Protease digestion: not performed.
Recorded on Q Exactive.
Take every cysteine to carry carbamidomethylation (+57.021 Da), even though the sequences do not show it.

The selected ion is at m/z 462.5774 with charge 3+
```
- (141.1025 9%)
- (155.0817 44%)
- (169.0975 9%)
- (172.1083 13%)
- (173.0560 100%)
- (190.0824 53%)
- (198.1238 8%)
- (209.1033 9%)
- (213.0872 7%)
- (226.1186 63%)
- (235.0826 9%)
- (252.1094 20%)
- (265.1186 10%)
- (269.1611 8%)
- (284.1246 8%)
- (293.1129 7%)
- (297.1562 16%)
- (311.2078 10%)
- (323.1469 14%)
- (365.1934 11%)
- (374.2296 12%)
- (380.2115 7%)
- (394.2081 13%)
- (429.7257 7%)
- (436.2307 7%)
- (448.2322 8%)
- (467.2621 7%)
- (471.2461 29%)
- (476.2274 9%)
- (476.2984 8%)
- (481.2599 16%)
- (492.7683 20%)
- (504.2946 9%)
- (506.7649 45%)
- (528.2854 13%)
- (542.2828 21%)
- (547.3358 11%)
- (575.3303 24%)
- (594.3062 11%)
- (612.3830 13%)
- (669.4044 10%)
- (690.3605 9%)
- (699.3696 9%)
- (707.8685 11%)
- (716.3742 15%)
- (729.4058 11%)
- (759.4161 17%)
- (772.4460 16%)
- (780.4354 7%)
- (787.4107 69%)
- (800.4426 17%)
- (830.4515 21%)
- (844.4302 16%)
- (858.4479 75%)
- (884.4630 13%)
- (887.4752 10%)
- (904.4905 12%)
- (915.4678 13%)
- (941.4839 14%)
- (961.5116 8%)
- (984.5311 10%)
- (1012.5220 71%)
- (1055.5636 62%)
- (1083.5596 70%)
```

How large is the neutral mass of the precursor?
1384.710 Da [(m/z − 1.00728) × 3].

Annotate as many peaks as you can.
190.08 is y2 | 169.10 is b2 | 284.12 is b3 | 787.41 is b7 | 394.21 is b7(2+) | 858.45 is b8 | 429.73 is b8(2+) | 1012.52 is b10 | 506.76 is b10(2+) | 1083.56 is b11 | 542.28 is b11(2+) | 173.06 is y2-NH3 | 984.53 is y10-NH3 | 492.77 is y10-NH3(2+) | 141.10 is a2 | 759.42 is a7 | 830.45 is a8 | 1055.56 is a11 | 155.08 is int. PG | 213.09 is int. PD | 226.12 is int. APG | 297.16 is int. APGA | 504.29 is int. TRFV | 716.37 is int. PDTRFV

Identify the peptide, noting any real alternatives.
APDTRFVAPGALGN
Confidence: very strong, 99%
Could also be: none found

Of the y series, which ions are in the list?
y2.

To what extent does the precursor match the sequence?
That is an error of +0.3 ppm, since the calculated m/z is 462.5772.

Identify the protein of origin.
E3 ubiquitin-protein ligase RNF149 (Rnf149, Q3U2C5, Mus musculus), residues 89 to 102.